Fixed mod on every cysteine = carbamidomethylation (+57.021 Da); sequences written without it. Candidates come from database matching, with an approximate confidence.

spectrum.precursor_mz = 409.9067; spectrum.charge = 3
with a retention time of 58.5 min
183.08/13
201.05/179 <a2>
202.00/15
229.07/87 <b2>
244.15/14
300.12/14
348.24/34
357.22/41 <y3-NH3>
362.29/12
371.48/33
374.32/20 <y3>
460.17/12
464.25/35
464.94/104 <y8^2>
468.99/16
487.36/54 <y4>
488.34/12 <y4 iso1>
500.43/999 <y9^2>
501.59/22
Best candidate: DLAERGVIQKV, 90%
Mods: none; Formula: C53H94N16O17; Precursor mass error: -0.0 ppm; Explained intensity: 87%; Bond coverage: 4 of 10; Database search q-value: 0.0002; Neutral mass: 1226.698 Da; Order taken from the database: D1-L2, E4-V7, Q9-V11

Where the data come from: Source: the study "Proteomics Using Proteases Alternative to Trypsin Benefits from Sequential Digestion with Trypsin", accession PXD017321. The specimen is from Schizosaccharomyces pombe OY26. Experimental condition: strain: oy26; material: whole cell lysate; extract: in-gel digest with AspN. Protease used: Asp-N. Spectra from LTQ Orbitrap Elite, fragmentation method CID. Low-resolution MS/MS; allow 0.5 m/z on fragment masses.